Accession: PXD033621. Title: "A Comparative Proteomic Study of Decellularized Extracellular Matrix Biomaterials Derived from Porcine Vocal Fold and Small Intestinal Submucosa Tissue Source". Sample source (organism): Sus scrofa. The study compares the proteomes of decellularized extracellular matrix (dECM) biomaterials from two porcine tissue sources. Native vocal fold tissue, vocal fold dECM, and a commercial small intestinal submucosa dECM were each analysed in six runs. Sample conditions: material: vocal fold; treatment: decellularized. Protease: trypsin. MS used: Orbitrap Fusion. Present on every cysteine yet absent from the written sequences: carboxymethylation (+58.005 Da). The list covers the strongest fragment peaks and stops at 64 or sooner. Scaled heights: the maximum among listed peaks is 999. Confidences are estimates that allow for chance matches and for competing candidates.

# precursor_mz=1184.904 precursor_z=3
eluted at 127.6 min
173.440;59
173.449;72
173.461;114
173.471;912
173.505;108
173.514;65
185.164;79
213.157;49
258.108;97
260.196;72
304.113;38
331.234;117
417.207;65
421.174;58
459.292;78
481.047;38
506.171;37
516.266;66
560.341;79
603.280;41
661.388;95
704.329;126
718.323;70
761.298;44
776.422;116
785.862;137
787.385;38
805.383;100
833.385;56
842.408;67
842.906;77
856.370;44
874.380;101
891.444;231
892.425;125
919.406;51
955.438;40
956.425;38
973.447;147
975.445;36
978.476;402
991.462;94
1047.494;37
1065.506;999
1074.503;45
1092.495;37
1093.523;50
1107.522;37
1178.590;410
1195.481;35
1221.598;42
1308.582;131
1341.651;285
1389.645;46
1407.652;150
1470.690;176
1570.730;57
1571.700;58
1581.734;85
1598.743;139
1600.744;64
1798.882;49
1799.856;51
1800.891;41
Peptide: VISDTSDSSVTTDVYLASLQEYISSDDTTQAIK
Reliability: near certain
Modified residues: none; Matched intensity: 62%; Bond coverage: 22 of 32
Fragment annotation:
  1065.506 y10+
  1178.590 y11+
  978.476 y9+
  1341.651 y12+
  891.444 y8+
  1470.690 y13+
  1407.652 b14+
  973.447 b10-H2O+
  1598.743 y14+
  1308.582 b13+
  331.234 y3+
  776.422 y7+
  874.380 b9-H2O+
  258.108 internal QE
  661.388 y6+
  991.462 b10+
  1581.734 y14-NH3+
  560.341 y5+
  185.164 a2+
  459.292 y4+
  260.196 y2+
  718.323 b7+
  516.266 b5+
  421.174 internal QEY
  1570.730 b15+
  1798.882 y16+
  213.157 b2+
  1389.645 b14-H2O+
  1074.503 b11-H2O+
  304.113 internal SDT
  1092.495 b11+
  1047.494 y10-H2O+